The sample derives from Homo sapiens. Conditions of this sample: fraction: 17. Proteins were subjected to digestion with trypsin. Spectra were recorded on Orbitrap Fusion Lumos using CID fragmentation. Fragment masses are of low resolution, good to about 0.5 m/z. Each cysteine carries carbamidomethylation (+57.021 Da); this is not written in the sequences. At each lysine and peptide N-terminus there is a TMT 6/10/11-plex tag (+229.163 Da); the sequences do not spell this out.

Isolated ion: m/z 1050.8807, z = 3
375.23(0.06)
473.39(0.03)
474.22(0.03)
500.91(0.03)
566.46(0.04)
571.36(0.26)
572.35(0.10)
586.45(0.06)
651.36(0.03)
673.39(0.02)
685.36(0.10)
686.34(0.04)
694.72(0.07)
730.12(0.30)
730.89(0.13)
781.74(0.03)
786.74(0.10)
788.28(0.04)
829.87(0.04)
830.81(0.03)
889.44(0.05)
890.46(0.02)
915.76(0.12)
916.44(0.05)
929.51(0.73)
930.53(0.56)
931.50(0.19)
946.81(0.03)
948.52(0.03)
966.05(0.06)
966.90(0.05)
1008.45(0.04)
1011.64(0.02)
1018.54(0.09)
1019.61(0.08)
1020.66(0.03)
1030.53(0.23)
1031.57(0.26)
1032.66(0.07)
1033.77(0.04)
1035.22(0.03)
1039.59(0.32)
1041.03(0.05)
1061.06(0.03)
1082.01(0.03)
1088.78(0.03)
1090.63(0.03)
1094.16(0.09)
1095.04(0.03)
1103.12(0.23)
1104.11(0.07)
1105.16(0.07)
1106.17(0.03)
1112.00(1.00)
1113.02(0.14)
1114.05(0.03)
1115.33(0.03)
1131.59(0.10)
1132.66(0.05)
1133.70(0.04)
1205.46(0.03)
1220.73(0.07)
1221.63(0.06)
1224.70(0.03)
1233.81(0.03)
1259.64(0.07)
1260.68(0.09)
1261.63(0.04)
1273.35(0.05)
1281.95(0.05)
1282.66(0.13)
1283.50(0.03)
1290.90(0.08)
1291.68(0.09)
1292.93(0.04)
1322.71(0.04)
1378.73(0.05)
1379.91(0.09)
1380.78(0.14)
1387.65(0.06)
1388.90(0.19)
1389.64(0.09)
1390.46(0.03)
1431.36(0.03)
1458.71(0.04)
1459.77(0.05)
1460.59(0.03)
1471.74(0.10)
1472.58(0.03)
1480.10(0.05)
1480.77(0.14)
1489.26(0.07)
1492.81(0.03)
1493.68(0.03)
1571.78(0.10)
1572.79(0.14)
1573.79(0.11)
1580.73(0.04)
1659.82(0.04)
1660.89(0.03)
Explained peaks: 375.23 is y3, 474.22 is y4, 571.36 is y5, 685.36 is y6, 929.51 is y8, 1030.53 is y9, 1220.73 is y10, 1378.73 is y12, 1492.81 is y13, 1389.64 is y25(2+), 473.39 is b3, 586.45 is b4, 673.39 is b5, 889.44 is b7, 1018.54 is b8, 1259.64 is b10, 1387.65 is b11, 1458.71 is b12, 730.12 is b12(2+), 1571.78 is b13, 786.74 is b13(2+), 829.87 is b14(2+), 915.76 is b16(2+), 966.05 is b17(2+), 1061.06 is b18(2+), 1112.00 is b19(2+), 1388.90 is b24(2+), 1379.91 is b24-H2O(2+), 1131.59 is b9 or y20(2+), 572.35 is y5 isotope, 686.34 is y6 isotope, 890.46 is b7 isotope, 930.53 is y8 isotope, 1221.63 is y10 isotope, 1493.68 is y13 isotope
Top hit: SGVISDTELQQALSNGTW[+3.9949]TPFNPVTVR
Estimated confidence: 90%
Other possibilities: none in contention
Formula: C135[13C]4H221N36[15N]O46 | Bonds covered: 20 of 26 | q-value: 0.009 | From protein: Programmed cell death protein 6 (PDCD6, O75340) | Observed mass: 3149.620 Da | Residues whose order the peaks leave open: S1-G2, D6-T7, L9-Q10, P20-F21, T25-R27